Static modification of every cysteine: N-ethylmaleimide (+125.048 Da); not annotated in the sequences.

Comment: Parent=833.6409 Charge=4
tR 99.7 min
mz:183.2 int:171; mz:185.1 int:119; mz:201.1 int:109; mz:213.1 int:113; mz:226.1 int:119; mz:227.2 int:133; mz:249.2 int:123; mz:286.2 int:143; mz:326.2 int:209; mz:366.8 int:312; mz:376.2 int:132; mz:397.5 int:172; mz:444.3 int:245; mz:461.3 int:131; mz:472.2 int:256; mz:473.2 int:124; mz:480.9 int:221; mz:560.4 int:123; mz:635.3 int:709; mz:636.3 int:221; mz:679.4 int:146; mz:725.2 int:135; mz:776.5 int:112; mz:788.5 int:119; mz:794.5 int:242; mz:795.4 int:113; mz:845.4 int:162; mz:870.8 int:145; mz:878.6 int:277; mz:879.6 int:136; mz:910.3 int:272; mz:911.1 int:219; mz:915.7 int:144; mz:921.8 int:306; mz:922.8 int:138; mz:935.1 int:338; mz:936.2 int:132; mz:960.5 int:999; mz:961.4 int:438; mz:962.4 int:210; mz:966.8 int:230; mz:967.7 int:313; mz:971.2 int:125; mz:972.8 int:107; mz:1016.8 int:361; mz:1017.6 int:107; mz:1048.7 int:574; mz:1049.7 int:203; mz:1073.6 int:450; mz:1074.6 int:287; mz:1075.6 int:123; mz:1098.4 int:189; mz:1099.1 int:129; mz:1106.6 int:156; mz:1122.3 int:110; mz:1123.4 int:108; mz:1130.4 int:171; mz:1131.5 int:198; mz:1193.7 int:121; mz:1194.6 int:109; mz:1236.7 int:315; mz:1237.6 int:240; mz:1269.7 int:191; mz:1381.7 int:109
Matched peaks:
y11²⁺ 679.4
y15²⁺ 910.3
y17²⁺ 1048.7
y18²⁺ 1130.4
b4 472.2
b5 635.3
b6²⁺ 366.8
b7 845.4
b9 1073.6
b10 1236.7
b11-H2O 1381.7
a4 444.3
b8²⁺ or y8²⁺ 480.9
y8 or b8 960.5
b5+i 636.3
b9+i 1074.6
b10+i 1237.6
Interpretation: RAEDYPIDLYYLM(+15.99)DLSYSM(+15.99)KDDLENVK
Probability: 90%
Modified residues: oxidation on M13 and oxidation on M19; Molecular formula: C147H223N33O51S2; Theoretical neutral mass: 3330.5312 Da; Mass error: +1.0 ppm; Matched intensity: 42%; Bond coverage: 8 of 26; Precursor neutral mass: 3330.534 Da; Residues the ladder does not order: R1-D4, D8-L9, Y11-L12, M13-S16, Y17-K27

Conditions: The study covers Homo sapiens and Mus musculus. Sample conditions: extract: in-gel tryptic digest. Protein cleavage by trypsin. Fragment spectra were generated by HCD and measured on Orbitrap Fusion Lumos. Fragments were measured at unit resolution, so match them within 0.5 m/z.